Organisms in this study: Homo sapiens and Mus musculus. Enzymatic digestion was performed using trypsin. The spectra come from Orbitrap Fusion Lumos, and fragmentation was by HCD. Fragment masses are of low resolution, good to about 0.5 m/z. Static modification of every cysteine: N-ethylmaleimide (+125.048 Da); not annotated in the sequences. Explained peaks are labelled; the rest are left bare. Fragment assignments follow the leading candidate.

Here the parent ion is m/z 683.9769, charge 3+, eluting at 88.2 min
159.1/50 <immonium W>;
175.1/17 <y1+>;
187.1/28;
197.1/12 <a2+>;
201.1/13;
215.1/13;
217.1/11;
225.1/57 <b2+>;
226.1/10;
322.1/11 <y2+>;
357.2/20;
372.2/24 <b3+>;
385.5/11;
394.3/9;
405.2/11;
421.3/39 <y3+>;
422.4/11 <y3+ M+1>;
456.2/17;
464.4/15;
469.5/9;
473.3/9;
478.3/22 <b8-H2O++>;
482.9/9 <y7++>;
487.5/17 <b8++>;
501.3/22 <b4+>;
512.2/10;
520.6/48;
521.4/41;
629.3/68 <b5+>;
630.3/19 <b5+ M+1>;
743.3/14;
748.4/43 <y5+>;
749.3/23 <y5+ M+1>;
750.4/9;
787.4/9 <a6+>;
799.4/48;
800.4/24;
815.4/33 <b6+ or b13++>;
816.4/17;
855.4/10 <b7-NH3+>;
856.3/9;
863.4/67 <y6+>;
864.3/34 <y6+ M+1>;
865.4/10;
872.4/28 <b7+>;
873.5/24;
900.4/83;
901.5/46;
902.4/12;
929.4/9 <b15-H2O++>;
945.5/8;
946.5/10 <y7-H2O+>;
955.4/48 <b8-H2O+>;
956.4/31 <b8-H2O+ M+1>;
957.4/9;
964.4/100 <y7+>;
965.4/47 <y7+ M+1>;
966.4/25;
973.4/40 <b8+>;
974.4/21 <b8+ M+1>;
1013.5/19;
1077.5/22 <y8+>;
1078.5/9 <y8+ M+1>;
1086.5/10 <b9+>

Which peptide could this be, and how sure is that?
SHFEQWGTLTDCVVM(ox)R (confidence 99%)

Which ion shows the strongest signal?
That peak, m/z 964.4, is y7+: the last 7 residues (TDCVVMR), charge 1+.

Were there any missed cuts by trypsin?
The peptide contains none.

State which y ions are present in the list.
y1, y2, y3, y5, y6, y7 and y8.

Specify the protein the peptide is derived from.
Heterogeneous nuclear ribonucleoprotein A1 (HNRNPA1, P09651, Homo sapiens), residues 32 to 47 (other genes whose proteins hold it: 3).